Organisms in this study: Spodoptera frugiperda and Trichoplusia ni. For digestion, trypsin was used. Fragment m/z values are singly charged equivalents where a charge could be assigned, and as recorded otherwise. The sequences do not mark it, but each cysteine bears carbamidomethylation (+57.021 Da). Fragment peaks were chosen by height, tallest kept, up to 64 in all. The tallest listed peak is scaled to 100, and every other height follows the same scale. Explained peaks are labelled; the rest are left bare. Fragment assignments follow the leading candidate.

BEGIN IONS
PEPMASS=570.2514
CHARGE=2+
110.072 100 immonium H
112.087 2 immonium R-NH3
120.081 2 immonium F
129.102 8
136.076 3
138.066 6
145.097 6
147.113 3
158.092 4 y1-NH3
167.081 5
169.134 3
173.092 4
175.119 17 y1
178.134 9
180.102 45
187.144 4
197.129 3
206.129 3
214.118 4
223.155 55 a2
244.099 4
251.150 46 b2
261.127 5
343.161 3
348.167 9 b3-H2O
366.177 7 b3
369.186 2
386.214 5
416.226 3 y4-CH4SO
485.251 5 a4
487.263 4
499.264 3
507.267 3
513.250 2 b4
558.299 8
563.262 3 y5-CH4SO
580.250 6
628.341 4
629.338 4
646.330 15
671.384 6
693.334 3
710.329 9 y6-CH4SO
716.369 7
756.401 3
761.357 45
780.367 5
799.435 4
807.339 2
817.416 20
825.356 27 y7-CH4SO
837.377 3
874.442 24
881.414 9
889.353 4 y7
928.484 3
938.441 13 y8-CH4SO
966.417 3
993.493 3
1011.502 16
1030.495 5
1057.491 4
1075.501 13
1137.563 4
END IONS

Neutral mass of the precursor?
M = (m/z − 1.00728) × 2 = 1138.488 Da.

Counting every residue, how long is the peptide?
Residues: 9.

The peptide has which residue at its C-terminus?
R = arginine.

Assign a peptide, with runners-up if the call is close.
* HLDFM[Oxidation]ASM[Oxidation]R (95%)

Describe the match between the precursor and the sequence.
Calculated m/z: 570.2523; error: -1.5 ppm.

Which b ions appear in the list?
b2, b3 and b4.

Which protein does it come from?
Kinesin light chain (LOC118267466, A0A9R0DNA2, Spodoptera frugiperda), residues 141 to 149 (other genes whose proteins hold it: 1).